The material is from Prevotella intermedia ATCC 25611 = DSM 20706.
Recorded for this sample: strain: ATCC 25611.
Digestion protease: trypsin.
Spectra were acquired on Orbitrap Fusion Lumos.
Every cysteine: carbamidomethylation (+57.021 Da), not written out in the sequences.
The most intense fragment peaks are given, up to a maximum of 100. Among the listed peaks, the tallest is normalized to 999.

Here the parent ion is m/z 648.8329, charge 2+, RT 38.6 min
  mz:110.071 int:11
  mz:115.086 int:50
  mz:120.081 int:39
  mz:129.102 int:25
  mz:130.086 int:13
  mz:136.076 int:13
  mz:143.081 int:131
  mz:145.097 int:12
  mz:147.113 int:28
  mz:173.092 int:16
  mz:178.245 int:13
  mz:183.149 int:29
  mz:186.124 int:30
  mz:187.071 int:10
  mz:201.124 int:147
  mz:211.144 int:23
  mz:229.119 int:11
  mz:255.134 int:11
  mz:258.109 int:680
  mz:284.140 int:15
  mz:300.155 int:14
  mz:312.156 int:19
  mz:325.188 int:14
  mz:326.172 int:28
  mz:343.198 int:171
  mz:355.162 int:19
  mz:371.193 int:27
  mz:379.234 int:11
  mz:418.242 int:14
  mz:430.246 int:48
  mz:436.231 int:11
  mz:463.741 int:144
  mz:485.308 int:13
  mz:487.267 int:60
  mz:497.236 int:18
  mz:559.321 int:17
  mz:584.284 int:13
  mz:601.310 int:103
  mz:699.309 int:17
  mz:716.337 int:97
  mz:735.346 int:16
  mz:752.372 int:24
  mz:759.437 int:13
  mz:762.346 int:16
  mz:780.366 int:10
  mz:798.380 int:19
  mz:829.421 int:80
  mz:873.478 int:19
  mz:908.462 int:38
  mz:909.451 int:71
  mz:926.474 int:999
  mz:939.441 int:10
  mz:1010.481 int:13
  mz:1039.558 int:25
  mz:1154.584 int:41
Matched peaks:
a2 115.086
imm. F 120.081
imm. Y 136.076
b2 143.081
internal AN[Deamidated] 187.071
internal N[Deamidated]I-CO 201.124
internal N[Deamidated]I 229.119
b3 258.109
internal AN[Deamidated]I 300.155
a4 343.198
b4 371.193
y7^2 463.741
y7-H2O 908.462
y7-NH3 909.451
y7 926.474
y8 1039.558
y9 1154.584
Suggested sequence: AAN[Deamidated]IYFSKEPR
Match confidence: 45%
Precursor neutral mass: 1295.651 Da